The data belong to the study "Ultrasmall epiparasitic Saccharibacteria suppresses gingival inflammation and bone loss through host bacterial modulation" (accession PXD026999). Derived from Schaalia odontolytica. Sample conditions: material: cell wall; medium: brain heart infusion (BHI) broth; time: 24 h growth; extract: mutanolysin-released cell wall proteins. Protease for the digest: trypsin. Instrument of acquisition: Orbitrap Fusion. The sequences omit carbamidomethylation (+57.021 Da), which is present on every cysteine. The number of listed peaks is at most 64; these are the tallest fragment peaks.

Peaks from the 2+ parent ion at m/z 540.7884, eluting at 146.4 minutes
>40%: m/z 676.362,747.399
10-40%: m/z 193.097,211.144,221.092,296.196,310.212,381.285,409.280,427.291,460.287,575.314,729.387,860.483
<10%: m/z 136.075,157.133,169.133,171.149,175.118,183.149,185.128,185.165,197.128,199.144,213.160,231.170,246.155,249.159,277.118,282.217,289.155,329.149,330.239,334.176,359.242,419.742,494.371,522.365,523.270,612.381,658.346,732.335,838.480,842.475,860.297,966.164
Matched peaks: 136.08: immonium Y, 157.13: IA-CO internal, 175.12: y1, 185.13: IA internal, 193.10: a2, 221.09: b2, 246.16: y2, 334.18: b3, 359.24: y3, 460.29: y4, 575.31: y5, 658.35: y6-H2O, 676.36: y6, 729.39: y7-H2O, 747.40: y7, 842.48: y8-H2O, 860.48: y8
Peptide call: GYIATDTLAR (secure, 99%)
Mods: none | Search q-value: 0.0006 | From protein: Leucine--tRNA ligase (leuS, A0A2I1I0P5) | Position in protein: 75-84 | Organism: Schaalia odontolytica | Specificity: one end was not made by the enzyme | Order not fixed by the main ion series: G1-Y2